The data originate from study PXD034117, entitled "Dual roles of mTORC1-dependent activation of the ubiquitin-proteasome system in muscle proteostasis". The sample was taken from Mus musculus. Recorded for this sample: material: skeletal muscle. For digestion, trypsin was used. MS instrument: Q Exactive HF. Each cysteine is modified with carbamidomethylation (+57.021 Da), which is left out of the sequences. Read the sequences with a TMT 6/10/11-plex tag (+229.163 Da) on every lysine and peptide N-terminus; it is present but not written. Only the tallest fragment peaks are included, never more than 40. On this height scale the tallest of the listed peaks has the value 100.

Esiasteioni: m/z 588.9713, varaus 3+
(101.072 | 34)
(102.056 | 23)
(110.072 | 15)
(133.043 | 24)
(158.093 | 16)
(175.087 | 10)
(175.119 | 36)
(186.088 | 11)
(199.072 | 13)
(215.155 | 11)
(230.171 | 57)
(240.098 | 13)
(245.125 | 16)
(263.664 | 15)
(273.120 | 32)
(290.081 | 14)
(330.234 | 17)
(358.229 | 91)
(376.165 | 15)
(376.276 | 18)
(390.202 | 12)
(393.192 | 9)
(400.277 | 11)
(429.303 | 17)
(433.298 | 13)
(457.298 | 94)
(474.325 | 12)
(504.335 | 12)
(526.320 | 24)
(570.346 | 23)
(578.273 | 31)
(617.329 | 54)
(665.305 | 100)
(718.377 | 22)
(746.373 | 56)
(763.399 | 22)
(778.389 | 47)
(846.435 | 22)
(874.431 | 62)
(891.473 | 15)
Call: QVCEQLISGQMSR (prob. 99%)
Mods: only the fixed ones | Formula: C69[13C]4H126N21[15N]O24S2 | Mass error: +3.4 ppm | Share of listed intensity explained: 80% | Cleavages seen: 10 of 12 | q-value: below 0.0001 | From protein: Collagen alpha-1(XII) chain (Col12a1, Q60847) | Protein positions: 2912-2924 | Measured neutral mass: 1763.892 Da | Residues whose order the peaks leave open: G9-Q10, M11-S12
Fragment ions: {"imm(Q)": 101.072, "imm(E)": 102.056, "imm(C(cam))": 133.043, "y1-NH3": 158.093, "y1": 175.119, "internal-GQ": 186.088, "cleaved tag": 230.171, "y2-NH3": 245.125, "internal-SGQ": 273.120, "internal-CE": 290.081, "a1": 330.234, "b1": 358.229, "y3-NH3": 376.165, "y3": 393.192, "a2": 429.303, "b2": 457.298, "y5": 578.273, "b3": 617.329, "y6": 665.305, "a4": 718.377, "b4": 746.373, "y7": 778.389, "a5": 846.435, "b5": 874.431, "y8": 891.473}